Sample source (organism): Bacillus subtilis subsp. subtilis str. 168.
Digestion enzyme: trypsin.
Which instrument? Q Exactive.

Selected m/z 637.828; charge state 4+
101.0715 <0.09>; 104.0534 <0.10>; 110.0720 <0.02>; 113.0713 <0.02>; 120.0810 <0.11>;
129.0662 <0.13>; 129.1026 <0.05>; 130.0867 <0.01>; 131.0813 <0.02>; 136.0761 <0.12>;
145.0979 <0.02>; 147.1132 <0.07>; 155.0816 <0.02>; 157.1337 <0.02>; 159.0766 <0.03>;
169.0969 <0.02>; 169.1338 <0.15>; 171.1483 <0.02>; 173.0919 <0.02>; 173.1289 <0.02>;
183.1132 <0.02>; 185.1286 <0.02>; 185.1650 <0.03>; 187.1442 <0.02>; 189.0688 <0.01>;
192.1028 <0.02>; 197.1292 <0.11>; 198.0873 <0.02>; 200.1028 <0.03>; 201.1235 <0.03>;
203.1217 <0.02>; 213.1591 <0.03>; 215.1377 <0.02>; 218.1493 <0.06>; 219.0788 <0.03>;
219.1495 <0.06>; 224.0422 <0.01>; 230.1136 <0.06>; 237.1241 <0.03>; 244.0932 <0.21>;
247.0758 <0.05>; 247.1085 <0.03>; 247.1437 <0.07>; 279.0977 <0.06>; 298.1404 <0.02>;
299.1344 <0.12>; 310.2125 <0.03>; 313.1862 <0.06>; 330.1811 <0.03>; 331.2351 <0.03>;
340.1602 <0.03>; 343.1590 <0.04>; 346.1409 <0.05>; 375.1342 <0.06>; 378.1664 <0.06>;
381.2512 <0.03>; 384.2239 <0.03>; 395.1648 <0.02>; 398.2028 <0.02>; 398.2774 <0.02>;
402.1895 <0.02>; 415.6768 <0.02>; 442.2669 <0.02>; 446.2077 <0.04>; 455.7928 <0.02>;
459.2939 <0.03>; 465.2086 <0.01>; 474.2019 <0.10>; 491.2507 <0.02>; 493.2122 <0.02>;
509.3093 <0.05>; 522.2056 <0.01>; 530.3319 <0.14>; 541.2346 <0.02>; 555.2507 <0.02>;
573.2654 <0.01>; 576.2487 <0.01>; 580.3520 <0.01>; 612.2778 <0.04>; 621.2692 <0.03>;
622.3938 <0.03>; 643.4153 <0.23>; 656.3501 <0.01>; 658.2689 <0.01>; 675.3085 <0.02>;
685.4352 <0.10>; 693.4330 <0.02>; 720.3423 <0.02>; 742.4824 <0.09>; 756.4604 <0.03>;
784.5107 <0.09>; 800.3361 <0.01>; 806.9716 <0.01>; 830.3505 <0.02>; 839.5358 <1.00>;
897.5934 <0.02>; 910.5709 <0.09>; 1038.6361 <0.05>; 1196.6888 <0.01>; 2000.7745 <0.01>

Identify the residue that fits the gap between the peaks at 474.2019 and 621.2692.
The spacing of 147.0673 matches phenylalanine (F), whose residue mass is 147.0684.

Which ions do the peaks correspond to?
mz,ion
147.1132,y1 +K
218.1493,y2 +A
331.2351,y3 +I
459.2939,y4 +Q
530.3319,y5 +A
643.4153,y6 +I
742.4824,y7 +V
839.5358,y8 +P
910.5709,y9 +A
455.7928,y9(2+)
1038.6361,y11 +GA
1196.6888,y13 +GT
129.0662,b2 +GA
244.0932,b3 +D
375.1342,b4 +M
474.2019,b5 +V
621.2692,b6 +F
720.3423,b7 +V
129.1026,y1-H2O
130.0867,y1-NH3
201.1235,y2-NH3
442.2669,y4-NH3
101.0715,a2
446.2077,a5
131.0813,int GT-CO
145.0979,int TA-CO
155.0816,int TA-H2O
157.1337,int IA-CO
159.0766,int GT
169.0969,int AP
169.1338,int PV-CO
173.0919,int TA
185.1286,int IA
185.1650,int VI-CO
189.0688,int GM
197.1292,int PV
200.1028,int AQ
213.1591,int VI
219.0788,int DM-CO
219.1495,int VF-CO
230.1136,int TAG
247.0758,int DM
247.1437,int VF
310.2125,int PVI
313.1862,int IAQ
346.1409,int DMV
381.2512,int APVI
384.2239,int AQIA
493.2122,int DMVF
509.3093,int PVIAQ
622.3938,int PVIAQI
104.0534,M immonium
120.0810,F immonium

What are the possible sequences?
#1 GADMVFVTAGMGGGTGTGAAPVIAQIAK (prob. 99%)

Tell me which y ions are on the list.
y1, y2, y3, y4, y5, y6, y7, y8, y9, y11 and y13.

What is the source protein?
Cell division protein FtsZ (ftsZ, P17865), residues 95 to 122.